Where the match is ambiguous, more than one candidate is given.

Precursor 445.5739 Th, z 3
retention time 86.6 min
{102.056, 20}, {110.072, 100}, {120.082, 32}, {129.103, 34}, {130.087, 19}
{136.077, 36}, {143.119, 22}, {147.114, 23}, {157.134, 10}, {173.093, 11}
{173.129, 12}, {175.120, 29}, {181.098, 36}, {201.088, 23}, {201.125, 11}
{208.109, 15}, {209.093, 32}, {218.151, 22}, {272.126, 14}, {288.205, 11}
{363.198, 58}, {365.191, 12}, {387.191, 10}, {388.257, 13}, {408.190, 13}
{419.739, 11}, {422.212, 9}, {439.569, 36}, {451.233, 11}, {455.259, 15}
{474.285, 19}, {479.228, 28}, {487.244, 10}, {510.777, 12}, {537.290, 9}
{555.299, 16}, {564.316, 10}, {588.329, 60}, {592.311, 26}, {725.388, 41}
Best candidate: QPAEAIHNWIR
Est. probability: 99%
Alternatives: -
Mods: none; Molecular formula: C60H91N19O16; Precursor mass error: +8.0 ppm; Explained intensity: 67%; Organism: Homo sapiens; Neutral mass: 1333.700 Da; Residues the ladder does not order: Q1-P2, A3-E4
Peak labels: 102.06 E immonium, 110.07 H immonium, 173.09 int AE-CO, 175.12 y1+, 201.09 int AE, 208.11 b2-H2O+, 209.09 b2-NH3+, 272.13 int AEA, 288.21 y2+, 363.20 y5++, 365.19 b7-H2O++, 408.19 b4-H2O+, 419.74 y6++, 422.21 b8-H2O++, 439.57 prec-H2O+++, 451.23 int EAIH, 455.26 y7++, 474.29 y3+, 479.23 b5-H2O+, 510.78 y8-H2O++, 555.30 y9++, 588.33 y4+, 592.31 b6-H2O+, 725.39 y5+

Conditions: Organism(s): Homo sapiens. Conditions of this sample: method: Q Exactive, LC-MS/MS. MS2 fragmentation method: HCD.